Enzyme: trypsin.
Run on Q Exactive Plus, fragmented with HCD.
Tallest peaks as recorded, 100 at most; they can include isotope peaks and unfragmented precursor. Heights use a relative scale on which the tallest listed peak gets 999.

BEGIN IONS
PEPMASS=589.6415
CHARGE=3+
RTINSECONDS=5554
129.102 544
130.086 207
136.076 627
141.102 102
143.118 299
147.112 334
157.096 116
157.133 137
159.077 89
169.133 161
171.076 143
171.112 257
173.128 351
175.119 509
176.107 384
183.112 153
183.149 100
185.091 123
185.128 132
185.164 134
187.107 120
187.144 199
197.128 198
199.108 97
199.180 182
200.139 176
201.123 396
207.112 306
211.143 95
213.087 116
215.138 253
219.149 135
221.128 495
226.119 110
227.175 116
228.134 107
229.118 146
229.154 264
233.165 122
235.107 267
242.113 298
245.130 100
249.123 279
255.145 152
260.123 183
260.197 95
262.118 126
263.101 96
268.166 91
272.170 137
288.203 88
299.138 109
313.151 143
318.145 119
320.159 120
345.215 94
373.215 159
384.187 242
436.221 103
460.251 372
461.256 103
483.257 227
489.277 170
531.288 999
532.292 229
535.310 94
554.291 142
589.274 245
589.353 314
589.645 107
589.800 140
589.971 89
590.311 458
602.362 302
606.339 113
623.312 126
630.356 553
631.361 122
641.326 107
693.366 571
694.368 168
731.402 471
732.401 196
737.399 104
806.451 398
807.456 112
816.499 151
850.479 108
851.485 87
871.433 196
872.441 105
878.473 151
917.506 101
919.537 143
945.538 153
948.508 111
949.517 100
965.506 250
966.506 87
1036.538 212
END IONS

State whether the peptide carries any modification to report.
No, there is none to report.

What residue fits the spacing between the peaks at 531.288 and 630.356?
The step is 99.068; valine (V) has residue mass 99.068 and matches it.

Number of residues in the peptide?
A total of 18 residues.

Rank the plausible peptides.
1. FTPSGAAVASFTVASTPR [0.99]

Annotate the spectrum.
m/z 175.119: y1
m/z 221.128: a2
m/z 242.113: PSG internal
m/z 249.123: b2
m/z 255.145: y2-NH3
m/z 260.123: AST internal
m/z 272.170: y2
m/z 313.151: PSGA internal
m/z 373.215: y3
m/z 384.187: PSGAA internal
m/z 460.251: y4
m/z 461.256: y4 isotope
m/z 483.257: y9++
m/z 531.288: y5
m/z 532.292: y5 isotope
m/z 630.356: y6
m/z 631.361: y6 isotope
m/z 731.402: y7
m/z 732.401: y7 isotope
m/z 871.433: b10-H2O
m/z 872.441: b10-H2O isotope
m/z 878.473: y8
m/z 965.506: y9
m/z 966.506: y9 isotope
m/z 1036.538: y10

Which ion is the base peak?
The signal at m/z 531.288 is annotated y5: the last 5 residues (ASTPR), charge 1+.